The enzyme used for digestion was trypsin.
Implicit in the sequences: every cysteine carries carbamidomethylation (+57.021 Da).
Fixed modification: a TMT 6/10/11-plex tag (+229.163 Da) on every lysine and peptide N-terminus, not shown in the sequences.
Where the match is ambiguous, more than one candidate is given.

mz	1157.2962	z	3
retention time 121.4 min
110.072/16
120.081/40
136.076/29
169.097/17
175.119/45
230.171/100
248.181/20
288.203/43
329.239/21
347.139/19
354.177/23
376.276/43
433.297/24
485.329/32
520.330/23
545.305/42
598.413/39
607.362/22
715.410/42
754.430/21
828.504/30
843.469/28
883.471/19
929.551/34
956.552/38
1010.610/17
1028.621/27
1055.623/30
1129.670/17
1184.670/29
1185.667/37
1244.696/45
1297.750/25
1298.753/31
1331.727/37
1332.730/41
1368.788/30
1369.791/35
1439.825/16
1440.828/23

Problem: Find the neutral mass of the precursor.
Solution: 3468.867 Da, from (m/z − 1.00728) × 3.

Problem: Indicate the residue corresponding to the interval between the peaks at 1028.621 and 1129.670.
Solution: gap=101.049; residue=threonine (T); residue mass=101.048

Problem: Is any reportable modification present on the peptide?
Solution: Yes, record oxidation on M17.

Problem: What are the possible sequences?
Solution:
  VGVITETVTDSPAGQAM[Oxidation]QAALEVLQGLGAEIR (probable, 90%)

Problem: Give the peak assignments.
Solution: internal PA (169.097) | y1 (175.119) | whole tag (230.171) | y2 (288.203) | b1 (329.239) | internal QAM[Oxidation] (347.139) | internal PAGQ (354.177) | b3 (485.329) | y5 (545.305) | b4 (598.413) | y7 (715.410) | b6 (828.504) | y8 (843.469) | b7 (929.551) | y9 (956.552) | b8-H2O (1010.610) | b8 (1028.621) | y10 (1055.623) | b9 (1129.670) | y11 (1184.670) | y11 13C (1185.667) | b10 (1244.696) | y12 (1297.750) | y12 13C (1298.753) | b11 (1331.727) | b11 13C (1332.730) | y13 (1368.788) | y13 13C (1369.791) | y14 (1439.825) | y14 13C (1440.828)

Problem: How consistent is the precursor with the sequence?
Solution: The calculated value is m/z 1157.2852, and the resulting error is +9.5 ppm.

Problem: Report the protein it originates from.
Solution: Glutamyl-tRNA(Gln) amidotransferase subunit A (gatA, Q31LC2), residues 257 to 288; the same sequence is also encoded elsewhere (other genes: 1).

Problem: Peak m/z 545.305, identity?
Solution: Ion y5 is the peak at m/z 545.305: the last 5 residues (GAEIR), charge 1+.

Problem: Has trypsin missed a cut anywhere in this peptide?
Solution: Count: 0.